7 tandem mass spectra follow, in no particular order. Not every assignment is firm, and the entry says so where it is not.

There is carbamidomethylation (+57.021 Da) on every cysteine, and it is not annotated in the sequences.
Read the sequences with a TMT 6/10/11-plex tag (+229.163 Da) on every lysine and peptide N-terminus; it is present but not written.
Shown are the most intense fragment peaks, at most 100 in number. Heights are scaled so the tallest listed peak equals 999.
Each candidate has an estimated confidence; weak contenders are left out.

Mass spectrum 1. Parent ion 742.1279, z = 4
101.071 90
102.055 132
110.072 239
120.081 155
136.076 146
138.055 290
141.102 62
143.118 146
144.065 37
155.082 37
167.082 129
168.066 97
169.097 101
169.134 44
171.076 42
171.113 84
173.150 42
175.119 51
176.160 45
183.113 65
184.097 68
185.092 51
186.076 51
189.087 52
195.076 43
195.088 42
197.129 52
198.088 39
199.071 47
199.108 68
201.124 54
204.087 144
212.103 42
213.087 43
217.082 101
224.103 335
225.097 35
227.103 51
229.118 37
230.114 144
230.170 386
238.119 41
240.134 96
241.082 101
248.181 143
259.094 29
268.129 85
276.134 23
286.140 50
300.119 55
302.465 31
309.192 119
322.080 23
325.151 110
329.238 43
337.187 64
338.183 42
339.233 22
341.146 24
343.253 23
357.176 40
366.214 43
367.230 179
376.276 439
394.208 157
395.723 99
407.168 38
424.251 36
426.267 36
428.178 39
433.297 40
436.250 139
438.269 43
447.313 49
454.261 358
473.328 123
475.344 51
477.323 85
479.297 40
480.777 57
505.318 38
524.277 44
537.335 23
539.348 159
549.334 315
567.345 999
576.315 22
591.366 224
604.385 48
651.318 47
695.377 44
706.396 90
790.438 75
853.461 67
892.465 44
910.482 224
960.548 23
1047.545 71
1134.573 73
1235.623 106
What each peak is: none made
Putative peptide: unassigned
Precursor neutral mass: 2964.482 Da

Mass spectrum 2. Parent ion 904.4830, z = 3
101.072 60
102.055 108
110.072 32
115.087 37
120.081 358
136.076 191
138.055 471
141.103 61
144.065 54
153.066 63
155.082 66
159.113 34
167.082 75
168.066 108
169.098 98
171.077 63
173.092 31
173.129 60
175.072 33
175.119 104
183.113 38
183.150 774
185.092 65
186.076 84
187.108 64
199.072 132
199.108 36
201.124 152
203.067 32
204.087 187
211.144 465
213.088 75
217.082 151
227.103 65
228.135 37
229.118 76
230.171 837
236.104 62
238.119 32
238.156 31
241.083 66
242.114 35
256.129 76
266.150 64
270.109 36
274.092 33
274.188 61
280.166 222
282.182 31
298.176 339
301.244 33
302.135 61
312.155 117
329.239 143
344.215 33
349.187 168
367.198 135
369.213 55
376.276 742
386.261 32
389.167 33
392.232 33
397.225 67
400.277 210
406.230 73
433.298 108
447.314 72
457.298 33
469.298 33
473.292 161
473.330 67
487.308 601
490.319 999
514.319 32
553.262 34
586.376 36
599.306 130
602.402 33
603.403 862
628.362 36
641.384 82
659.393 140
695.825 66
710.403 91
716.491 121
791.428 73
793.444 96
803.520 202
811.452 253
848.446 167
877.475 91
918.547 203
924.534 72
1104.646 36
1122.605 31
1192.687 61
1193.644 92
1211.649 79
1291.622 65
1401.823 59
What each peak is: none made
Putative peptide: no reliable match
Precursor neutral mass: 2710.427 Da

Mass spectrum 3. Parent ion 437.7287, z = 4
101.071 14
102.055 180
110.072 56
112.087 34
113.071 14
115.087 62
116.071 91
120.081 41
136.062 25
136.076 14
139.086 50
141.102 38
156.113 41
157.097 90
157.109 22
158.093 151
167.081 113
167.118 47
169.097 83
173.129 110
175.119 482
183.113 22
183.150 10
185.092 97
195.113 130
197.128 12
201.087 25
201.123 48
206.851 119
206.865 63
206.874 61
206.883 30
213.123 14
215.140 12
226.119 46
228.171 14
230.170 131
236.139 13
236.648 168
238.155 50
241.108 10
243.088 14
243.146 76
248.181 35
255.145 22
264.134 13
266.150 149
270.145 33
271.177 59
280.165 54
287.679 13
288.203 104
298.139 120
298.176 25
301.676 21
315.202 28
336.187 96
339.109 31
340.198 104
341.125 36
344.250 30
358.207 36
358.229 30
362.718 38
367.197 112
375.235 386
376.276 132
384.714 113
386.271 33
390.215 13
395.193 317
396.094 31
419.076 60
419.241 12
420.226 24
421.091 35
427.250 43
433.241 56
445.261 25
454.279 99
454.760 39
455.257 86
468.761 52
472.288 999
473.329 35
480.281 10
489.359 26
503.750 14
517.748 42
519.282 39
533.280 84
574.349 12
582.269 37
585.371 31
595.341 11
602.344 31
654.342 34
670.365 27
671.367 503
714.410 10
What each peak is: [(175.119, "y1"), (288.203, "y2"), (375.235, "y3"), (472.288, "y4"), (236.648, "y4²⁺"), (585.371, "y5"), (714.410, "y6"), (386.271, "b1"), (602.344, "b3"), (301.676, "b3²⁺"), (517.748, "b7²⁺"), (582.269, "b8²⁺"), (157.109, "y1-H2O"), (158.093, "y1-NH3"), (271.177, "y2-NH3"), (358.207, "y3-NH3"), (454.279, "y4-H2O"), (455.257, "y4-NH3"), (671.367, "b4-H3PO4"), (336.187, "b4-H3PO4²⁺"), (384.714, "b5-H3PO4²⁺"), (468.761, "b7-H3PO4²⁺"), (533.280, "b8-H3PO4²⁺"), (574.349, "a3"), (141.102, "PA-CO internal"), (157.097, "PS-CO internal"), (167.081, "PS-H2O internal"), (167.118, "PP-CO internal"), (169.097, "PA internal"), (173.129, "SL-CO internal"), (183.113, "SL-H2O internal"), (185.092, "PS internal"), (195.113, "PP internal"), (201.087, "AE internal"), (201.123, "SL internal"), (266.150, "PPA internal"), (280.165, "LPS-H2O internal"), (298.139, "PAE internal"), (298.176, "LPS internal"), (395.193, "PPAE internal"), (102.055, "imm. E"), (112.087, "imm. R-NH3"), (230.170, "intact tag")]
Putative peptide: RSES(+79.97)PPAELPSLR
Conf.: confident
Runners-up: none found
Bonds covered: 8 of 12; Protein: E3 ubiquitin-protein ligase TRIP12 (TRIP12, Q14669); Precursor neutral mass: 1746.886 Da

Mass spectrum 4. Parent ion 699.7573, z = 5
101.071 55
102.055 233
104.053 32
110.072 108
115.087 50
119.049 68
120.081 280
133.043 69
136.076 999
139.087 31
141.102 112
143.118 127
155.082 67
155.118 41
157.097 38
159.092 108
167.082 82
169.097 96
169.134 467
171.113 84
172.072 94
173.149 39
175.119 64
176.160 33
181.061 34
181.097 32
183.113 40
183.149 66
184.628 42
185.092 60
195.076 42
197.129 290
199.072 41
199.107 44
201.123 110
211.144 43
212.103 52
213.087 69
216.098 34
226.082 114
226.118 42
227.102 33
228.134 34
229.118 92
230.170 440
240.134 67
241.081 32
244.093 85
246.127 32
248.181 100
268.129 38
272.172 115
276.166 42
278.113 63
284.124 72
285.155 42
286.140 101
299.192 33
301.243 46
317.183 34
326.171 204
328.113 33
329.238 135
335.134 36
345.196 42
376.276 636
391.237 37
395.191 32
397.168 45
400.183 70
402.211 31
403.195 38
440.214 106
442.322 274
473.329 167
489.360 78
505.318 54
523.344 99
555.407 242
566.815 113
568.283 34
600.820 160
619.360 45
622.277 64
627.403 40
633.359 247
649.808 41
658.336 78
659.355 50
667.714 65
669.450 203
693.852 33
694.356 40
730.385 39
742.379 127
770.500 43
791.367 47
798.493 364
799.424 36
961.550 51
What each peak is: none made
Putative peptide: none found
Precursor neutral mass: 3493.750 Da

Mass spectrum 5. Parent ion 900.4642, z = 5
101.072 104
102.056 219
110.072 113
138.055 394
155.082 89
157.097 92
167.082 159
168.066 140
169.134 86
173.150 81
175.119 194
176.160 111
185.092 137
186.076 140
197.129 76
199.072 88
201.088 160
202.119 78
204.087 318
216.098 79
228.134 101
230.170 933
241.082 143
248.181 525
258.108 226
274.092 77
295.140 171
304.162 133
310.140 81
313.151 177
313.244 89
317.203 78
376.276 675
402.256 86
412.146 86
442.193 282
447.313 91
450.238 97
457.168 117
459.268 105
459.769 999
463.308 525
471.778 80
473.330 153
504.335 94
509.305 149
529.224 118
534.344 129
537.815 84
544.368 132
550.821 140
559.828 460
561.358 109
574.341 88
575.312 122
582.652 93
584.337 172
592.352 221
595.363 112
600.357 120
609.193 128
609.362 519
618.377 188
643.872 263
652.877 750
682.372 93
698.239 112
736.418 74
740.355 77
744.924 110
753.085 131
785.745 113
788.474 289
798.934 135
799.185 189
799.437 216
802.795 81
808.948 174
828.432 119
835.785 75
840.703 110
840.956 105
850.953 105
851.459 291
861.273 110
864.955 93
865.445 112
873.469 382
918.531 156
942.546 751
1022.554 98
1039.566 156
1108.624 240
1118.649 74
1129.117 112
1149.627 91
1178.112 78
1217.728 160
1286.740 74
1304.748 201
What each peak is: [(376.276, "y1"), (463.308, "y2"), (592.352, "y3"), (788.474, "y5"), (942.546, "y7"), (471.778, "y7²⁺"), (317.203, "b1"), (402.256, "b3²⁺"), (918.531, "b4"), (459.769, "b4²⁺"), (509.305, "b5²⁺"), (1118.649, "b6"), (559.828, "b6²⁺"), (609.362, "b7²⁺"), (1304.748, "b8"), (652.877, "b8²⁺"), (744.924, "b10²⁺"), (808.948, "b11²⁺"), (873.469, "b12²⁺"), (1022.554, "b15²⁺"), (574.341, "y3-H2O"), (1108.624, "y9-H3PO4"), (1178.112, "y17-H3PO4²⁺"), (550.821, "b6-H2O²⁺"), (600.357, "b7-H2O²⁺"), (1286.740, "b8-H2O"), (643.872, "b8-H2O²⁺"), (864.955, "b12-NH3²⁺"), (155.082, "PG internal"), (157.097, "SP-CO internal"), (167.082, "SP-H2O internal"), (169.134, "PV-CO internal"), (185.092, "SP internal"), (197.129, "PV internal"), (216.098, "SQ internal"), (228.134, "IN internal"), (258.108, "QE internal"), (295.140, "PSQ-H2O internal"), (310.140, "PPD internal"), (313.151, "PSQ internal"), (442.193, "PSQE internal"), (101.072, "imm. Q"), (102.056, "imm. E"), (230.170, "intact tag"), (865.445, "b12-NH3²⁺ 13C")]
Putative peptide: SKEDVTVSPSQEINAPPDENKRT(+79.97)PS(+79.97)PGPVESK with an M+2 precursor
Conf.: confident
Runners-up: none found
Bonds covered: 16 of 31; Protein: Protein FAM83B (FAM83B, Q5T0W9); Precursor neutral mass: 4497.285 Da (M+2 peak)

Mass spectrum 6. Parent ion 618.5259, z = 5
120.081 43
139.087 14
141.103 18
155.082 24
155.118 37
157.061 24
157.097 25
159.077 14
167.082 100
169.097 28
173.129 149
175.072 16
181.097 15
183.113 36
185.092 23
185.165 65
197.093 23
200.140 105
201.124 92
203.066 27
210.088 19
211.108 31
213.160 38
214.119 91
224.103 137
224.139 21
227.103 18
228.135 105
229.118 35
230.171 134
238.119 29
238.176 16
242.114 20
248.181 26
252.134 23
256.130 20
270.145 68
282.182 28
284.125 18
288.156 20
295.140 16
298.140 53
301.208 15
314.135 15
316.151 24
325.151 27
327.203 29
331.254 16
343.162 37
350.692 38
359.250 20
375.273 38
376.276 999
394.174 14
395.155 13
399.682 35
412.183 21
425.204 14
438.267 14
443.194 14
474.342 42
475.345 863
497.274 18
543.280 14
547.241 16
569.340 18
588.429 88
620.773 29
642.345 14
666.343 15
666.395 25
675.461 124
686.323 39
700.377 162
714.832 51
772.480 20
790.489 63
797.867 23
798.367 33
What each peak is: none made
Putative peptide: no reliable match
Precursor neutral mass: 3087.593 Da

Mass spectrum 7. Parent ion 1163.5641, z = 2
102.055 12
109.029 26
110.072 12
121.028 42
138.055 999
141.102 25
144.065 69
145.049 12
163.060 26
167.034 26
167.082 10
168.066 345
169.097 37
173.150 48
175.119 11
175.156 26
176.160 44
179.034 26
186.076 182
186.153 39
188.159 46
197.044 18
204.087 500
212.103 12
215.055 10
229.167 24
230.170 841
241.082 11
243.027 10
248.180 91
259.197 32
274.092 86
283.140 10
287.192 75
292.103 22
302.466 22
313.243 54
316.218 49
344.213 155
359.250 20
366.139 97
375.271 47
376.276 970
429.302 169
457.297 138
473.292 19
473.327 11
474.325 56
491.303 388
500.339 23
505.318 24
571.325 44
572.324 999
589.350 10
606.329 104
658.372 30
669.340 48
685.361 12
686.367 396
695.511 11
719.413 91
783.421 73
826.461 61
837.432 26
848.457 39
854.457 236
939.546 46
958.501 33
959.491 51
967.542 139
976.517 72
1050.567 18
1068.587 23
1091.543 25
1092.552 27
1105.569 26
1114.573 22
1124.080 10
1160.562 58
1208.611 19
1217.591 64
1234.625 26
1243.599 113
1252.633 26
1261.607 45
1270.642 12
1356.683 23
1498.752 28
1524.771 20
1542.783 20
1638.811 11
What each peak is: [(376.276, "y1"), (491.303, "y2"), (606.329, "y3"), (719.413, "y4"), (848.457, "y5"), (976.517, "y6"), (1091.543, "y7"), (287.192, "b1"), (344.213, "b2"), (457.297, "b3"), (572.324, "b4"), (686.367, "b5"), (783.421, "b6"), (854.457, "b7"), (967.542, "b8"), (1068.587, "b9"), (359.250, "y1-NH3"), (473.292, "y2-H2O"), (958.501, "y6-H2O"), (959.491, "y6-NH3"), (1160.562, "y8-H3PO4"), (1261.607, "y9-H3PO4"), (1542.783, "y12-H3PO4"), (669.340, "b5-NH3"), (837.432, "b7-NH3"), (1252.633, "b11-H3PO4"), (259.197, "a1"), (316.218, "a2"), (429.302, "a3"), (658.372, "a5"), (826.461, "a7"), (939.546, "a8"), (1114.573, "prec-H3PO4²⁺"), (141.102, "PA-CO internal"), (169.097, "PA internal"), (212.103, "NP internal"), (283.140, "NPA internal"), (102.055, "imm. E"), (230.170, "intact tag"), (1092.552, "y7 13C")]
Putative peptide: GGIDNPAITS(+79.97)DQELDDK
Conf.: probable
Runners-up: none found
Bonds covered: 16 of 16; Protein: Rho GTPase-activating protein 5 (ARHGAP5, Q13017); Precursor neutral mass: 2325.114 Da

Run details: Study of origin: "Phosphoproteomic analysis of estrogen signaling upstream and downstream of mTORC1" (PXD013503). Sample origin: Homo sapiens. Mass spectrometer used: Q Exactive.